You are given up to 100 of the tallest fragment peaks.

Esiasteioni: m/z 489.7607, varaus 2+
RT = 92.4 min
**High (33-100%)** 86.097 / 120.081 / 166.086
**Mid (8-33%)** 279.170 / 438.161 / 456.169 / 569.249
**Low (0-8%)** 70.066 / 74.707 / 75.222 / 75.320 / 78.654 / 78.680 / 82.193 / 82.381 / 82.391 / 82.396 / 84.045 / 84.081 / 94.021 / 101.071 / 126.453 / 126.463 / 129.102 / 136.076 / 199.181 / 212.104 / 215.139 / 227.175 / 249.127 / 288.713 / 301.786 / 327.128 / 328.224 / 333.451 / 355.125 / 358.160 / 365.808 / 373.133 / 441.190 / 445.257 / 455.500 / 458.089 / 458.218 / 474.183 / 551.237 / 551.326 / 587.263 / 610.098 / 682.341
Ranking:
* EDQTLLLF (very high)
Formula: C45H71N9O15 | Protein's organism: Sordaria macrospora | Neutral mass: 977.507 Da | Specificity: one end was not made by the enzyme
Assigned peaks:
ion	m/z
imm. E-18	84.05
imm. L/I	86.10
imm. Q	101.07
imm. F	120.08
y1	166.09
int LL-28	199.18
int TL	215.14
int LL	227.18
y2	279.17
int TLL	328.22
b3-18	355.13
b3	373.13
b4-18	456.17
b4	474.18
b5	587.26
b6-18	682.34

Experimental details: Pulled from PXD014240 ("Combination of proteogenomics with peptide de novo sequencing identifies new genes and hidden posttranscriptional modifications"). The material is from Sordaria macrospora. Sample conditions: strain: R19027 (wild type); genotype: wild type; genome: PRJNA391581; material: mycelium; time: 7 days; medium: BMM liquid medium; method: trypsin digestion, pH 8. The peptides result from digestion with trypsin.